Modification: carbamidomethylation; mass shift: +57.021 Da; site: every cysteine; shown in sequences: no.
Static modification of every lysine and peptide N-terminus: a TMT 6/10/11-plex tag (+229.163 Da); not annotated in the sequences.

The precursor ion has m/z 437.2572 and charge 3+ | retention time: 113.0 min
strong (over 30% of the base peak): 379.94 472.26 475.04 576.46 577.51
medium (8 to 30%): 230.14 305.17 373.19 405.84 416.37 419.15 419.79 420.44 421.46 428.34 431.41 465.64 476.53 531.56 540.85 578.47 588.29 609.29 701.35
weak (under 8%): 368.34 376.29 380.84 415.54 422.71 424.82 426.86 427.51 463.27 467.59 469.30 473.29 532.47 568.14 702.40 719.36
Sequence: LMNIHVTPR
Confidence in the match: 98%
Bond coverage: 5 of 8; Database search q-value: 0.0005; Measured neutral mass: 1308.750 Da; Termini: one end was not made by the enzyme
Fragment assignments: y4 472.26, b4 701.35, b5++ 419.79, precursor-H2O+++ 431.41, y7++ 419.15, y5++ 305.17, b3 588.29, y3 373.19, y5 609.29, b4 13C 702.40, y4 13C 473.29, b6++ 469.30

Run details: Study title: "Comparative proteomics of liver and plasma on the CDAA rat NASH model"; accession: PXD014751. Sample: Rattus norvegicus. Experimental condition: strain: Han Wistar (RjHan:WI); time: 12 weeks on diet; diet: CDAA and CSAA animals mixed in one TMT plex. The enzyme used for digestion was trypsin. MS instrument: Orbitrap Fusion Lumos | fragmentation: CID. Fragment tolerance: 0.5 m/z.